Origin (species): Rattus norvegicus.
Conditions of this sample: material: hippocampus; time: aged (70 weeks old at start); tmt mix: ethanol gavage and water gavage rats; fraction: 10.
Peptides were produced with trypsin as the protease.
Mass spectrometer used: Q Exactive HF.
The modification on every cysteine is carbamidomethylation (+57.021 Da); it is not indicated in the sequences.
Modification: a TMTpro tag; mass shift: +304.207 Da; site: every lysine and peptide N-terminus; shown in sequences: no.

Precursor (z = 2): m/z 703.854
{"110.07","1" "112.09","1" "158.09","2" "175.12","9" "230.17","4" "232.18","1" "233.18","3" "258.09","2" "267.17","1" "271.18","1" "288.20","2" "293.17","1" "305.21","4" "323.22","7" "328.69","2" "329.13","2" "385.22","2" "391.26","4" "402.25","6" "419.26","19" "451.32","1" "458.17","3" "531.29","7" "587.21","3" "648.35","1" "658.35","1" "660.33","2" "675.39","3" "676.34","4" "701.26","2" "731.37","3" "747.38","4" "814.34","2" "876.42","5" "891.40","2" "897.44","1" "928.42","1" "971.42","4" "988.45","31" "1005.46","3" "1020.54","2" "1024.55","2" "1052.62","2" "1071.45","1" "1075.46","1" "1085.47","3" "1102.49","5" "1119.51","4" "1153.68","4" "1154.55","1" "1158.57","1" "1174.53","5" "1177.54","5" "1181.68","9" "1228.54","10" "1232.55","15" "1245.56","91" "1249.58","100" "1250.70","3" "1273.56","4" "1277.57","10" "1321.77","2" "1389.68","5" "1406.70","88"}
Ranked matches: {"NPCAEENLR": 0.99}
Theoretical neutral mass: 1405.6945 Da
Share of listed intensity explained: 41%
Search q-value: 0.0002
Source protein: F-box only protein 6 (Fbxo6, Q923V4)
Species: Rattus norvegicus
Precursor neutral mass: 1405.693 Da
Assignments:
| m/z | ion |
|---|---|
| 175.12 | y1 |
| 288.20 | y2 |
| 402.25 | y3 |
| 531.29 | y4 |
| 660.33 | y5 |
| 731.37 | y6 |
| 891.40 | y7 |
| 988.45 | y8 |
| 419.26 | b1 |
| 676.34 | b3 |
| 747.38 | b4 |
| 876.42 | b5 |
| 1005.46 | b6 |
| 1119.51 | b7 |
| 158.09 | y1-NH3 |
| 271.18 | y2-NH3 |
| 385.22 | y3-NH3 |
| 971.42 | y8-NH3 |
| 391.26 | a1 |
| 648.35 | a3 |
| 1406.70 | prec |
| 329.13 | internal PCA |
| 458.17 | internal PCAE |
| 587.21 | internal PCAEE |
| 701.26 | internal PCAEEN |
| 112.09 | immonium R-NH3 |
| 305.21 | whole tag |